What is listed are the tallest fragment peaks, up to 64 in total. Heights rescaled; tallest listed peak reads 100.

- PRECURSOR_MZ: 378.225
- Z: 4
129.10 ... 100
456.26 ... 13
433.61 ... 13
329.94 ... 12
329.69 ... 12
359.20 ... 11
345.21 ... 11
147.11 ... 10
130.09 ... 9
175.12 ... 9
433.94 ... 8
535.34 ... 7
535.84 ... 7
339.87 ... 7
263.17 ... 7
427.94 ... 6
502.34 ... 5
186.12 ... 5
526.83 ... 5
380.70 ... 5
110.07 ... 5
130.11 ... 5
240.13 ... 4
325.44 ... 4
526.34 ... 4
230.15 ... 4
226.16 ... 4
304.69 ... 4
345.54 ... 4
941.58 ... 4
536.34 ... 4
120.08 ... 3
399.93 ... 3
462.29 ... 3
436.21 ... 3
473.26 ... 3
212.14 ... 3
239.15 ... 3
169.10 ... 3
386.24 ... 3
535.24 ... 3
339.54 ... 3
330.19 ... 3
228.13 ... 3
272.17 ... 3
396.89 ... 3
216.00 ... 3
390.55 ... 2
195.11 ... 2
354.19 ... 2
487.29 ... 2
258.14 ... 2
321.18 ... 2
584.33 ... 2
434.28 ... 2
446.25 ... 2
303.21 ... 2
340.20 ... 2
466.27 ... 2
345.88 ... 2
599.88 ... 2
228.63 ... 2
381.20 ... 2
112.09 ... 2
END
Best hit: not identified
Neutral mass: 1508.871 Da

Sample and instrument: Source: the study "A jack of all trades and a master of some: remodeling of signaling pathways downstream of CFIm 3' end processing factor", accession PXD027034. The sample is from Homo sapiens. Conditions of this sample: material: cultured cells (cell line). What were the spectra measured on? Q Exactive HF. MS2 resolution: low (0.5 m/z tolerance).